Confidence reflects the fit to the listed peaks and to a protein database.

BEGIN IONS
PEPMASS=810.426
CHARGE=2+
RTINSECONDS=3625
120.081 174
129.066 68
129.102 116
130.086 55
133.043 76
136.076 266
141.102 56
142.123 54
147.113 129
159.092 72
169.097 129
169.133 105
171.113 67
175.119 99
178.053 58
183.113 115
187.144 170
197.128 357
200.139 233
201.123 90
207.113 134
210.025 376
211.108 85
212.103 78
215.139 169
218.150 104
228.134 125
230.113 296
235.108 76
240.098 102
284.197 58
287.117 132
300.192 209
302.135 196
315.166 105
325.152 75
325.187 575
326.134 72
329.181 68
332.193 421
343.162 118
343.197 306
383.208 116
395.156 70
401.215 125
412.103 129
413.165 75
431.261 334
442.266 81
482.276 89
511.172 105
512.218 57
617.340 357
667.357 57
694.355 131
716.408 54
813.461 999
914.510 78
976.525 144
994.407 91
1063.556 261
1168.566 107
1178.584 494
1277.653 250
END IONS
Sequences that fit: {"LTQVDSYPVWVNAK": 0.99}
Calculated mass: 1618.8355 Da
Bond coverage: 12 of 13
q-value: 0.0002
Species: Porites lobata
Precursor neutral mass: 1618.837 Da
Residues whose order the peaks leave open: L1-T2
Ion assignments: {"129.10": "y1-H2O", "130.09": "y1-NH3", "136.08": "immonium Y", "147.11": "y1", "159.09": "immonium W", "187.14": "a2", "197.13": "b2-H2O", "200.14": "y2-H2O", "201.12": "y2-NH3", "212.10": "TQ-H2O internal", "215.14": "b2", "218.15": "y2", "228.13": "QV internal", "230.11": "TQ internal", "302.14": "VDS internal", "315.17": "y3-NH3", "325.19": "b3-H2O", "329.18": "TQV internal", "332.19": "y3", "343.16": "QVD internal", "343.20": "b3", "383.21": "PVW internal", "431.26": "y4", "442.27": "b4", "482.28": "PVWV internal", "617.34": "y5", "667.36": "PVWVNA internal", "694.36": "y12-H2O^2+", "716.41": "y6", "813.46": "y7", "976.53": "y8", "1063.56": "y9", "1178.58": "y10", "1277.65": "y11"}

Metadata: The sample analysed here came from Porites lobata. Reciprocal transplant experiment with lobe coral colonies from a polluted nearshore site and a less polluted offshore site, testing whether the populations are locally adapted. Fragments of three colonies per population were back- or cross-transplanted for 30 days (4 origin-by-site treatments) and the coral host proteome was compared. Enzymatic digestion was performed using trypsin. For these measurements the instrument was Q Exactive and fragmentation was done by HCD.